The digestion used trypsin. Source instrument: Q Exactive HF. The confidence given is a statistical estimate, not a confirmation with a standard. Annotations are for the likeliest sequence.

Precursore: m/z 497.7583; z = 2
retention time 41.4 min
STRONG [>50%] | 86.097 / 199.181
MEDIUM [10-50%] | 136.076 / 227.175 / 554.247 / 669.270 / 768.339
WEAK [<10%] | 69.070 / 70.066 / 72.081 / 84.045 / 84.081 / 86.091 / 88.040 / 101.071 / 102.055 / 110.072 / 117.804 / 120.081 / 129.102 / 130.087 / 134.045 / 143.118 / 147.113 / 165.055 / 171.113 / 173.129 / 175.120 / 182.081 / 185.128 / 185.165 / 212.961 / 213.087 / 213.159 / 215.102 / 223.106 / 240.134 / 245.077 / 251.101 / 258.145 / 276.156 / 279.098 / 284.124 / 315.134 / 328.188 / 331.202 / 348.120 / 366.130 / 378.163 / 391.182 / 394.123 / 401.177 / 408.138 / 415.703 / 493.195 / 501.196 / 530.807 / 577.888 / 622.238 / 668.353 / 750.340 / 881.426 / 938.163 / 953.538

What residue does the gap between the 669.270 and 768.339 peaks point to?
The difference is 99.069, which corresponds to valine (V), residue mass 99.068.

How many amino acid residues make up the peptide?
The peptide is 8 residues long.

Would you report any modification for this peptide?
No, there is none to report.

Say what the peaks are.
y1 147.113
y2 276.156
y3 391.182
y4 554.247
y5 669.270
y6 768.339
y7 881.426
b2 227.175
y1-H2O 129.102
y1-NH3 130.087
y2-H2O 258.145
y6-H2O 750.340
a2 199.181
int. LV-CO 185.165
int. LV 213.159
int. VD 215.102
int. DE 245.077
int. DY-CO 251.101
int. DY 279.098
int. LVD 328.188
int. VDY 378.163
int. DYD 394.123
int. YDE 408.138
int. VDYD 493.195
immonium V 72.081
immonium E-H2O 84.045
immonium K-NH3 84.081
immonium L/I 86.097
immonium D 88.040
immonium E 102.055
immonium Y 136.076

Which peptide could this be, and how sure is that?
ILVDYDEK
Reliability: firm, 99%
Competing matches: none close

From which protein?
4-hydroxyphenylpyruvate dioxygenase (HPD, Q5EA20), residues 322 to 329.

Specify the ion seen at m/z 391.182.
Ion y3 is the peak at m/z 391.182: the last 3 residues (DEK), charge 1+.